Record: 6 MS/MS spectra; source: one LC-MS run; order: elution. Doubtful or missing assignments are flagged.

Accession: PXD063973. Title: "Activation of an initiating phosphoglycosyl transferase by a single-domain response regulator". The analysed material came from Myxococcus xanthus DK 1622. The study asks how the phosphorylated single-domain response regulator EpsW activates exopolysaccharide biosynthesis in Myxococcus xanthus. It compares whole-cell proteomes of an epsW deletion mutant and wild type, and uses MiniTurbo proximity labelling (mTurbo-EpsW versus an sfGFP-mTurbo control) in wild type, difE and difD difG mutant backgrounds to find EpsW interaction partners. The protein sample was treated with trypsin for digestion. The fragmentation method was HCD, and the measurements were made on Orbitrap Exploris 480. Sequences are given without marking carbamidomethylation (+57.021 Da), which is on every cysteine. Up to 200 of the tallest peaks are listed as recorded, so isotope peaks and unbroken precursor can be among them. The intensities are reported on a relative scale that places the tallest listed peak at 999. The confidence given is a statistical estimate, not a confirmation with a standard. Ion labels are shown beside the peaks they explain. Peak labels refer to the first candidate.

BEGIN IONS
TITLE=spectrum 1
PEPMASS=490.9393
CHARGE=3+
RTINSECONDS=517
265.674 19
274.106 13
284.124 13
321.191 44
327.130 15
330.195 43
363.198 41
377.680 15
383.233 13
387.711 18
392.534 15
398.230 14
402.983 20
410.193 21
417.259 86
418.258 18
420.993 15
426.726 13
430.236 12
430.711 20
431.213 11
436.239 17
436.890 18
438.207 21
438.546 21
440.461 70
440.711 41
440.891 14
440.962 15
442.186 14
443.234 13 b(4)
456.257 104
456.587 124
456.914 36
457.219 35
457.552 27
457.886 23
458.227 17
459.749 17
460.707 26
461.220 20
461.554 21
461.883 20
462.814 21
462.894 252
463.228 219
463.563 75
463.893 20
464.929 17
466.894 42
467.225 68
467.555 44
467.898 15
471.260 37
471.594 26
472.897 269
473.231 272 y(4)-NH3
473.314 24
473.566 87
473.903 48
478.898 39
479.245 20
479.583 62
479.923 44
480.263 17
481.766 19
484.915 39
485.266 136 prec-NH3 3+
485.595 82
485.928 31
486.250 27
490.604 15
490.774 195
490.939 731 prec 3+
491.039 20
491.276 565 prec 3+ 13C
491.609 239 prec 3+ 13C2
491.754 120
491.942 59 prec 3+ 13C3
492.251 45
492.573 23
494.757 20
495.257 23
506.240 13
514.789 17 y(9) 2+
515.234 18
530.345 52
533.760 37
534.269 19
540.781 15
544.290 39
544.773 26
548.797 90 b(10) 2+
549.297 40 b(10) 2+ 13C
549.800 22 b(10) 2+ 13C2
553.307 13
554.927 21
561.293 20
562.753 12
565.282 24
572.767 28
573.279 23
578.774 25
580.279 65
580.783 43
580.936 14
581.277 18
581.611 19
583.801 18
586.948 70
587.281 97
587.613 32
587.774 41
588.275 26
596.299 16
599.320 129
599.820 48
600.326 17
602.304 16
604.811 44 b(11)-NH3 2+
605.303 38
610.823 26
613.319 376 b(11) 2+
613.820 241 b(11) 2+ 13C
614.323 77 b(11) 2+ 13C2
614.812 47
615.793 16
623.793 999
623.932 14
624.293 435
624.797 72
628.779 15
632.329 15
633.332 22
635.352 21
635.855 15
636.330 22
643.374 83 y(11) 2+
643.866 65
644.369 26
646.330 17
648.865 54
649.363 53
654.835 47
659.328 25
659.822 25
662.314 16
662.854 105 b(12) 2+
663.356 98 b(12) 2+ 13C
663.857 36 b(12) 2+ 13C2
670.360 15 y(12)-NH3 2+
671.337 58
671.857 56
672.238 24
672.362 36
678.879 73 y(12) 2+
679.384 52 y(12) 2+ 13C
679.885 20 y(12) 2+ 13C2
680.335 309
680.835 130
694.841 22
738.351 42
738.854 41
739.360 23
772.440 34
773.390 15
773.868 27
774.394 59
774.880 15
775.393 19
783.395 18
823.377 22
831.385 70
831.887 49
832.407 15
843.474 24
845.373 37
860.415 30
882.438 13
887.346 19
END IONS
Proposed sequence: NATRPALTRDEVK, 0.50; anything else, 0.50

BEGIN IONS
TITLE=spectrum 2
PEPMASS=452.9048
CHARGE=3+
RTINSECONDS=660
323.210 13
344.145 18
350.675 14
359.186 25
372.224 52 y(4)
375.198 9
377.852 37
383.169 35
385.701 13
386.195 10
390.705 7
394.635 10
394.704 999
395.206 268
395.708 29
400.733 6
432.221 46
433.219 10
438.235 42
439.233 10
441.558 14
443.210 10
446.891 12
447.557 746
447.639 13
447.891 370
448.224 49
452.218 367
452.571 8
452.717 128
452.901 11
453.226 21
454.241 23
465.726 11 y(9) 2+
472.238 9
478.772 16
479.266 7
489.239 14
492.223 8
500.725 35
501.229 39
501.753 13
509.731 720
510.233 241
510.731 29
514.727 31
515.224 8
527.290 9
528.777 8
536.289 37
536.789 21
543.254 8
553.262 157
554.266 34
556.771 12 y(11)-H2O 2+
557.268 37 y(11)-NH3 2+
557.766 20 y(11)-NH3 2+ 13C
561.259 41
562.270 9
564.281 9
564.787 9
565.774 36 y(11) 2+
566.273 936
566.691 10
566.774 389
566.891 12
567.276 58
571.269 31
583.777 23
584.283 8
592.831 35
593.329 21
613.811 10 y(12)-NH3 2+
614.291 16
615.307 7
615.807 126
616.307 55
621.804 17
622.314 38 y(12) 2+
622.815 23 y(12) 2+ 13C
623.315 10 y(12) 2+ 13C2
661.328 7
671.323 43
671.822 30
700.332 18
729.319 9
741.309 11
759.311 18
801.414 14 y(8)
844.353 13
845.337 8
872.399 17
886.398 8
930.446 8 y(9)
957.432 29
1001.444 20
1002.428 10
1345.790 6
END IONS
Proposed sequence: ILEAEGEKDPAGK, 0.65; anything else, 0.35

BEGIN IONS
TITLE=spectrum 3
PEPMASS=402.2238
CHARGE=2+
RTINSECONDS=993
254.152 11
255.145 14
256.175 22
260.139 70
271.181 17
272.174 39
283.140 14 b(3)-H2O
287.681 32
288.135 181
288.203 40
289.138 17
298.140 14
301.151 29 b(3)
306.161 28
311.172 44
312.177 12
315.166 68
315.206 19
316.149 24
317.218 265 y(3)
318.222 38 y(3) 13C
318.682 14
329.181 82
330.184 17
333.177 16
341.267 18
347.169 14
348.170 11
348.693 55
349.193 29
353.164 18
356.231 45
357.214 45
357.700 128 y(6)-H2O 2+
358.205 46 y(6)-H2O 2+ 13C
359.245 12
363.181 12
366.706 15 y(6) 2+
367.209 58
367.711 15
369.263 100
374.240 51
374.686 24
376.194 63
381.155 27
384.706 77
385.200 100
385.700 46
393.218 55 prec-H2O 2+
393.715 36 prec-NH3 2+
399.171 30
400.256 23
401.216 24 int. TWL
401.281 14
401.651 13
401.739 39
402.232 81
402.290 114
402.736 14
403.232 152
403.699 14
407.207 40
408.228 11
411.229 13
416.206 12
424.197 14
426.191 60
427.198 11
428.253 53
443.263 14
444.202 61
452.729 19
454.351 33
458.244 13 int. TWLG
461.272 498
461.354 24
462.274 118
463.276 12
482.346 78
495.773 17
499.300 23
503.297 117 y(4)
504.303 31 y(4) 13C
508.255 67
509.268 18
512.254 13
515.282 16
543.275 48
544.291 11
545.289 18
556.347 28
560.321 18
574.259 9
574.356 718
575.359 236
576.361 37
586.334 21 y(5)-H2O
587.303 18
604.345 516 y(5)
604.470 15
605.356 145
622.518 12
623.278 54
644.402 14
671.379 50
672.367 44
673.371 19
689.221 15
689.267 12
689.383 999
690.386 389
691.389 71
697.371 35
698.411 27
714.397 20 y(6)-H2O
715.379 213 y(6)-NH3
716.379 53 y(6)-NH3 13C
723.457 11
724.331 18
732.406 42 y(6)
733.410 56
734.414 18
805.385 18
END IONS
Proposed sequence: AQTWLGK, 0.25; AQTWIGK, 0.25; anything else, 0.50

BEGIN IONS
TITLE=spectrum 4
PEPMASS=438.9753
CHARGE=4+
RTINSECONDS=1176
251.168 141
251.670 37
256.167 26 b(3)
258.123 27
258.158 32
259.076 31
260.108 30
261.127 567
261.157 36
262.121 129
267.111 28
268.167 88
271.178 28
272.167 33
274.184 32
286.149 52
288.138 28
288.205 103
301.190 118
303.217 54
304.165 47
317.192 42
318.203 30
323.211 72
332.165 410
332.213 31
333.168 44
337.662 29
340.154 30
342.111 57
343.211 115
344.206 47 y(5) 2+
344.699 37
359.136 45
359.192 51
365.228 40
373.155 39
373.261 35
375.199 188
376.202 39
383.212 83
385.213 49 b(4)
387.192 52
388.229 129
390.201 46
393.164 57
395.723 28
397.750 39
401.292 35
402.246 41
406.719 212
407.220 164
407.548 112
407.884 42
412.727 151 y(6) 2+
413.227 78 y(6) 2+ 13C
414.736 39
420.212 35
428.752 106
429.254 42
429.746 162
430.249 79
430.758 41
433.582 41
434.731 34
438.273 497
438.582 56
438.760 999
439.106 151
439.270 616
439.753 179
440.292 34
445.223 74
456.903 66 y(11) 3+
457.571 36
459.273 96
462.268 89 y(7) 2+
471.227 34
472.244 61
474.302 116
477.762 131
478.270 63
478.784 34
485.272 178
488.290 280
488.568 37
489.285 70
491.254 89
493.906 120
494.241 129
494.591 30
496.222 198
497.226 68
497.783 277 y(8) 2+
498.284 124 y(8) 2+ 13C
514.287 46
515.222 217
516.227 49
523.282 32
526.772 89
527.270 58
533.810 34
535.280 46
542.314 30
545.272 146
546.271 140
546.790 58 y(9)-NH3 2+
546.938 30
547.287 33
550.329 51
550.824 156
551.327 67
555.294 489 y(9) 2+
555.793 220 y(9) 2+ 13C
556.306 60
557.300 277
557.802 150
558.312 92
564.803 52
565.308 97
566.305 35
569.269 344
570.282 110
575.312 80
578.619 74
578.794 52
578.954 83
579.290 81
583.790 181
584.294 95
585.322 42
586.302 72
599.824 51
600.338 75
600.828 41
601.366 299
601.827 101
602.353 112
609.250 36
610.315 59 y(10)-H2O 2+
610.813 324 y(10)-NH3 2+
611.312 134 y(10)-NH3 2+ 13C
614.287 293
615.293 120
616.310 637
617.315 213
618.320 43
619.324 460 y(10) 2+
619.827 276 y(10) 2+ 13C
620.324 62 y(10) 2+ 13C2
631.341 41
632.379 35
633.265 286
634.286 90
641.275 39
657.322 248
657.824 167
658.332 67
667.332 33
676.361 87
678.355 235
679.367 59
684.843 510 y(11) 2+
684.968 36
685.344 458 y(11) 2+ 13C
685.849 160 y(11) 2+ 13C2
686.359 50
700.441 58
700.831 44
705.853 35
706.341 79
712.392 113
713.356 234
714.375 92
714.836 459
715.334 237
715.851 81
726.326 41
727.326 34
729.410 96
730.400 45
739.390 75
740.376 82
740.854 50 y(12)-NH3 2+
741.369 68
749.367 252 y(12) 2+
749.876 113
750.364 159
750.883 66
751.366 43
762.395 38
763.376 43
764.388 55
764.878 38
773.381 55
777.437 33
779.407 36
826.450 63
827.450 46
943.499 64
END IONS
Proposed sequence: AALEMQDAVHELNRR, 0.98
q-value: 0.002
Probable second peptide in the scan: M(ox)LAWDPK [z=2] - b(2) 261.127, b(3) 332.165, y(3) 359.192, y(4) 545.272, y(5) 616.310

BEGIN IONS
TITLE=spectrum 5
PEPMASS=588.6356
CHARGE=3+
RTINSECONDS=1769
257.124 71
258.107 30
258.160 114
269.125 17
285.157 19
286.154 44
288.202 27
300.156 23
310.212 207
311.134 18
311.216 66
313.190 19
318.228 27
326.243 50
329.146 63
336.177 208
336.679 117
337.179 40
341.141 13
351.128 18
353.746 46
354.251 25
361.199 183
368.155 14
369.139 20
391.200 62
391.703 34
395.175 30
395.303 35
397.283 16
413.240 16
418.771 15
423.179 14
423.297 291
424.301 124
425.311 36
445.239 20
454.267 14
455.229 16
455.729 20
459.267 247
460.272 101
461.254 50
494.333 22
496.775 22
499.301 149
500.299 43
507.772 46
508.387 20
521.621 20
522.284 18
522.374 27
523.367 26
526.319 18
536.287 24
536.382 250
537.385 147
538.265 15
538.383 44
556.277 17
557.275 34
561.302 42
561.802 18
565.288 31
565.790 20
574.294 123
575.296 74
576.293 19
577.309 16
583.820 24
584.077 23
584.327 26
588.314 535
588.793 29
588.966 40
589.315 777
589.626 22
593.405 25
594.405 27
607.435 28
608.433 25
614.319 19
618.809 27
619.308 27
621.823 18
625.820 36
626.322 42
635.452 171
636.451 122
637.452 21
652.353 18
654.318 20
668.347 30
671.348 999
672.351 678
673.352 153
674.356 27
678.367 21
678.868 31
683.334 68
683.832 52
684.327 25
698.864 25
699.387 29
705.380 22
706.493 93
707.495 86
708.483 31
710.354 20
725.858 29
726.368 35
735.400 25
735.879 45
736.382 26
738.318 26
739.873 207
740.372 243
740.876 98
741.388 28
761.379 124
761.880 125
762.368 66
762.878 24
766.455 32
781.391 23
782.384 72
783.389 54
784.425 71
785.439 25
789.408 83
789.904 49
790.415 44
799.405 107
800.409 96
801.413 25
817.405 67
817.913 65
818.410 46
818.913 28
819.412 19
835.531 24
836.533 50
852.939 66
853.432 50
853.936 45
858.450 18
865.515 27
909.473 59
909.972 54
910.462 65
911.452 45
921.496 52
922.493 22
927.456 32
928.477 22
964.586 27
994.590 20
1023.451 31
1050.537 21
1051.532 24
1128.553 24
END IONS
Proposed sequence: no confident match
Seems to contain ions of: PIVLIVAEQQPDGNLR [z=3] - y(2) 288.202, b(3) 310.212, b(4) 423.297, y(4) 459.267, b(5) 536.382, y(5) 574.294, b(6) 635.452, y(6) 671.348, y(7) 799.405, b(8) 835.531

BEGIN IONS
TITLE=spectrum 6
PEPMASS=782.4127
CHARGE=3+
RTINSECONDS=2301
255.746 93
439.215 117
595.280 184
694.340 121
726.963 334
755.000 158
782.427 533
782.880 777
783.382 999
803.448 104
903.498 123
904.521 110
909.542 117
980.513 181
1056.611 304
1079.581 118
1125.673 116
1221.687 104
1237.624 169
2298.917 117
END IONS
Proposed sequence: unidentified